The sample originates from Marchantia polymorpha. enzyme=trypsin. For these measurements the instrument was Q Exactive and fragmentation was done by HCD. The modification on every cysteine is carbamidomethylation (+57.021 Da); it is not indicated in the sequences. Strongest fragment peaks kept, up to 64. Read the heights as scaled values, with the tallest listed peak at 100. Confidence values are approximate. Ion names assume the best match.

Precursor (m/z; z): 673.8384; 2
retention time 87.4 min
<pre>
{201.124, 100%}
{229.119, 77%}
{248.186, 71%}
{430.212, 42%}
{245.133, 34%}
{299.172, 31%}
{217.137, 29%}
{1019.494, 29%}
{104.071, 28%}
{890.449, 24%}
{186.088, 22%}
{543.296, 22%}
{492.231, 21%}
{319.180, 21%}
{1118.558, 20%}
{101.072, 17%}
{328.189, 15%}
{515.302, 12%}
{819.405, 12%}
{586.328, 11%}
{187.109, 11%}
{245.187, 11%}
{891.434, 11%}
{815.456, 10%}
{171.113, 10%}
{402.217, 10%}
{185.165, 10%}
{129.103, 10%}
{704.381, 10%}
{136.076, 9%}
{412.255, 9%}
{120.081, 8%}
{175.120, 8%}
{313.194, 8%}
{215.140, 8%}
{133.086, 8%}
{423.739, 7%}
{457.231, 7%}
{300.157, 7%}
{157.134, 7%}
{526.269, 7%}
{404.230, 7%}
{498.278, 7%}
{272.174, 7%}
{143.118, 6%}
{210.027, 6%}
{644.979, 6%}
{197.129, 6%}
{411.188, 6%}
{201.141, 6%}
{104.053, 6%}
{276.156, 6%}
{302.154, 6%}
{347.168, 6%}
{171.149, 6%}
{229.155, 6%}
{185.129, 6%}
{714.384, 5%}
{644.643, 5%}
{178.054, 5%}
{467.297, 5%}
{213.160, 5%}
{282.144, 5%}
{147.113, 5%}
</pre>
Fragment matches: 147.113 y1+ | 276.156 y2+ | 492.231 y4+ | 704.381 y6+ | 819.405 y7+ | 890.449 y8+ | 1019.494 y9+ | 1118.558 y10+ | 229.119 b2+ | 328.189 b3+ | 457.231 b4+ | 129.103 y1-H2O+ | 201.124 a2+ | 282.144 int. VEA-H2O | 300.157 int. VEA
Peptide call: DIVEADLVSEEK
Confidence in the match: 99%
Lower-ranked matches: none
Chemical formula: C57H95N13O24
Error: +0.7 ppm
Intensity explained: 36%
Backbone bonds with an ion: 8 of 11
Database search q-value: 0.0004
Protein match: Small ribosomal subunit protein mS23 (AXG93_3546s1150, A0A176WQG6)
Protein positions: 103-114